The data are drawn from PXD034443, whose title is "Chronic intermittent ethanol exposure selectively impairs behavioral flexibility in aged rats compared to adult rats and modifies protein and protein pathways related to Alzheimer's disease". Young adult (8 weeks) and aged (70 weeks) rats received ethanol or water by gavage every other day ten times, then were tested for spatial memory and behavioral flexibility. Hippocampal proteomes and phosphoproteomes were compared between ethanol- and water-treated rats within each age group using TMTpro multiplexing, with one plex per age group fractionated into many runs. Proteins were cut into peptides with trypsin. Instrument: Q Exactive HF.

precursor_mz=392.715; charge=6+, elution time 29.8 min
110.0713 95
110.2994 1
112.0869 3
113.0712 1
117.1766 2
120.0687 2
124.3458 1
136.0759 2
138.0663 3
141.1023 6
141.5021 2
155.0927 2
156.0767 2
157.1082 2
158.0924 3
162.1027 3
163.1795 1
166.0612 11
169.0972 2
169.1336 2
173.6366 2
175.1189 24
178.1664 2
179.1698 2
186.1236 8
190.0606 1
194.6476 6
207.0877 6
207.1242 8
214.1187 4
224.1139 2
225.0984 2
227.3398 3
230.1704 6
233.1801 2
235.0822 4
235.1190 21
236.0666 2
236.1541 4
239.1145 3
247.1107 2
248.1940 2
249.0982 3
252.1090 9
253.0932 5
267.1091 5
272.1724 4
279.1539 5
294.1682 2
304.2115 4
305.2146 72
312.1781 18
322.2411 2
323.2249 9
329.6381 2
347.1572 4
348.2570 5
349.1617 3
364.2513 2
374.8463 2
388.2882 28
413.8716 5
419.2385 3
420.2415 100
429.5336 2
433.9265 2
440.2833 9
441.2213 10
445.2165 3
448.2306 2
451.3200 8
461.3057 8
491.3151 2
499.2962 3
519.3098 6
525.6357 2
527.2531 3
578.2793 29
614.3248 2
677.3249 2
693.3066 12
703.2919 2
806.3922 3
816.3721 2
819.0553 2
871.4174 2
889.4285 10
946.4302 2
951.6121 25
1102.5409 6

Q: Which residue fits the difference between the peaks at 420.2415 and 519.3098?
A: gap=99.0683; residue=valine (V); residue mass=99.0684

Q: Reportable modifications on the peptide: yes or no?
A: Yes; a TMTpro tag on the N-terminus, a TMTpro tag on K3 and oxidation on M8.

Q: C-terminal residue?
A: R, arginine.

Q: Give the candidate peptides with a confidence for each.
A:
  (+304.21)-DVK(+304.21)PHNVM(+15.99)IDHEHR (confident)

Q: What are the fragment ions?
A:
imm(H): 110.0713
imm(R-17): 112.0869
y1-18: 157.1082
y1-17: 158.0924
y1: 175.1189
int NV-28: 186.1236
int PH-28: 207.1242
int NV: 214.1187
int HN-28: 224.1139
int DH-28: 225.0984
int PH: 235.1190
int HE-28: 239.1145
int VM(+15.99): 247.1107
int HE-18: 249.0982
int HN: 252.1090
int DH: 253.0932
int HE: 267.1091
y2-18: 294.1682
whole tag: 305.2146
y2: 312.1781
y5^2: 347.1572
int PHN: 349.1617
b1: 420.2415
b6^3: 433.9265
y3: 441.2213
int PHNV: 448.2306
a2: 491.3151
b2: 519.3098
y4: 578.2793
y5: 693.3066
y6: 806.3922
y7-64: 889.4285
b3: 951.6121
y9-64: 1102.5409

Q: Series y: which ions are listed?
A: y1, y2, y3, y4, y5 and y6.

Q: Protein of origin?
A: Casein kinase II subunit alpha (Csnk2a1, P19139), residues 156 to 169; number of other genes with the same peptide: 1.